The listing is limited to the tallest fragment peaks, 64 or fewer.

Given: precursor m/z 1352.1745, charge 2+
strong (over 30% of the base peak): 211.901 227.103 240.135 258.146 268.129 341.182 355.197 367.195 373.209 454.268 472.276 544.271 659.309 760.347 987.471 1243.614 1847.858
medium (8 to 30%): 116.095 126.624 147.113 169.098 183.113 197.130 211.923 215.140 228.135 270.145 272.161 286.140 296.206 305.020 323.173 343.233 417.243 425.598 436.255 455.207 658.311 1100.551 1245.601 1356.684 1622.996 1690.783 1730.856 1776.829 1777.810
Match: VSALTPSTVASDMSIE(+14.02)LNLTDGNPEK
Estimated confidence: probable
Elemental formula: C114H191N29O44S
Monoisotopic mass: 2702.3320 Da
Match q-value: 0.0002
Protein match: Uncharacterized oxidoreductase YoxD (yoxD, P14802)
Position in protein: 180-205
Species: Bacillus subtilis
Order taken from the database: V1-A3, L4-T5, P6-V9, S11-S14, N18-L19, G22-N23, P24-E25
Marked peaks: 147.113 y1 +K, 373.209 y3 +PE, 544.271 y5 +GN, 659.309 y6 +D, 760.347 y7 +T, 987.471 y9 +NL, 1100.551 y10 +L, 1243.614 y11 +E(+14.02), 1356.684 y12 +I, 1776.829 y16, 1847.858 y17 +A, 258.146 b3 +VSA, 472.276 b5 +LT, 355.197 y3-H2O, 169.098 b2-H2O, 240.135 b3-H2O, 454.268 b5-H2O, 197.130 int. LT-H2O, 215.140 int. LT, 227.103 int. PE, 228.135 int. LN, 268.129 int. TPS-H2O, 272.161 int. SAL, 286.140 int. TPS

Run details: The sample analysed here came from Bacillus subtilis subsp. subtilis str. 168. Recorded for this sample: strain: 168. Protein digestion was performed with trypsin. Spectra were acquired on Q Exactive.